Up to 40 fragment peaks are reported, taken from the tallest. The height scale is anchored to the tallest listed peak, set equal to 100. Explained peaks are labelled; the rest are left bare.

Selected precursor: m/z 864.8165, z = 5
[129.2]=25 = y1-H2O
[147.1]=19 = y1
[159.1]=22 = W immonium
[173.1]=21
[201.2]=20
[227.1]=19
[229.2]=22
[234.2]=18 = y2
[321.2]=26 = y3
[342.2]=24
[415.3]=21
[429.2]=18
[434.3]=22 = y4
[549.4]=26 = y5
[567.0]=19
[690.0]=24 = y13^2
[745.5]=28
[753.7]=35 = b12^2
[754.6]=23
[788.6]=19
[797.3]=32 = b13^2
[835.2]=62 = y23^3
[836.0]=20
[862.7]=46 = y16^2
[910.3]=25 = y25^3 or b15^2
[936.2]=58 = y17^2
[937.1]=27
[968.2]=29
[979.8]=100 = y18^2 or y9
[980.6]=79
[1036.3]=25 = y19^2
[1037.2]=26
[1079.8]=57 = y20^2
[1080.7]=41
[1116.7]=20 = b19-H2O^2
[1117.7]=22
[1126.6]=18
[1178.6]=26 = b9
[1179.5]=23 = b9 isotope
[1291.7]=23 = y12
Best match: EQQLHKDLWPMVSPEDTQSLSFSEESPSKETSLDISSK (highly likely)
PTMs: none; Precursor error: +0.8 ppm; Share of listed intensity explained: 59%; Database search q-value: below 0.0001; Measured neutral mass: 4319.046 Da; Stretches of unproven order: E1-W9, P10-V12, P14-E15, D16-Q18, L20-S21, S23-E25, P27-L33

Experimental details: Taxon: Mus musculus. The sample: strain: Swiss; material: brain synaptic membrane fraction; time: postnatal day 15; extract: immunoprecipitation, on-bead tryptic digest. Protein digestion was performed with trypsin. Spectra from Orbitrap Fusion Lumos, fragmentation method HCD. Fragment tolerance: 0.5 m/z.